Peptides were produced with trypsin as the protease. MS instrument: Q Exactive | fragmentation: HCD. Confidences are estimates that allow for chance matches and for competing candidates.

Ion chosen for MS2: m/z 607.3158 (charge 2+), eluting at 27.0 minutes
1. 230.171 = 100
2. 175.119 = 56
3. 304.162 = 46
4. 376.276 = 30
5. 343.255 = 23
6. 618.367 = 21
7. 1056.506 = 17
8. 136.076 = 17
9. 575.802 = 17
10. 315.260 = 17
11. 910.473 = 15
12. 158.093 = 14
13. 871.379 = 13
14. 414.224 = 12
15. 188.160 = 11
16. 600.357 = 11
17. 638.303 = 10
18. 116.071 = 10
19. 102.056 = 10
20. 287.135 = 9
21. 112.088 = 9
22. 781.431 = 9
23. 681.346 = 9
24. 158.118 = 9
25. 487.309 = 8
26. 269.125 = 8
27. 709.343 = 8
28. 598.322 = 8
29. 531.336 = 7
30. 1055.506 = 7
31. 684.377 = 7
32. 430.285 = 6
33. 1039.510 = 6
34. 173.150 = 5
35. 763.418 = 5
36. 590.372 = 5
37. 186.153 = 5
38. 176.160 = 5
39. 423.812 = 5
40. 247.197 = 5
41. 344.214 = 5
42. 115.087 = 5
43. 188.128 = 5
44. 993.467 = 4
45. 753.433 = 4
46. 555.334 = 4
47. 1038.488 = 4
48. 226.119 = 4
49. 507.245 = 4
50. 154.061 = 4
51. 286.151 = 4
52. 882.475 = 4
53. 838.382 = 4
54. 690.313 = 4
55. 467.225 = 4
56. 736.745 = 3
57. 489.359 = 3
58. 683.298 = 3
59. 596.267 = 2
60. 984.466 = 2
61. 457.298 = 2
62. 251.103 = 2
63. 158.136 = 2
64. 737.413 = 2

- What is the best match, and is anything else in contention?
  1. (tmt)-ISTSYEER 99%

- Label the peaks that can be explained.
  - 102.056: immonium E
- 112.088: immonium R-NH3
- 136.076: immonium Y
- 158.093: y1-NH3
- 175.119: y1
- 230.171: whole tag
- 251.103: int SY
- 286.151: y2-H2O
- 287.135: y2-NH3
- 304.162: y2
- 315.260: a1
- 343.255: b1
- 430.285: b2
- 531.336: b3
- 590.372: a4
- 596.267: y4
- 600.357: b4-H2O
- 618.367: b4
- 683.298: y5
- 753.433: a5
- 763.418: b5-H2O
- 781.431: b5
- 871.379: y7
- 882.475: a6
- 910.473: b6
- 1039.510: b7

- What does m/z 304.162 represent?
  That peak, m/z 304.162, is y2: the last 2 residues (ER), charge 1+.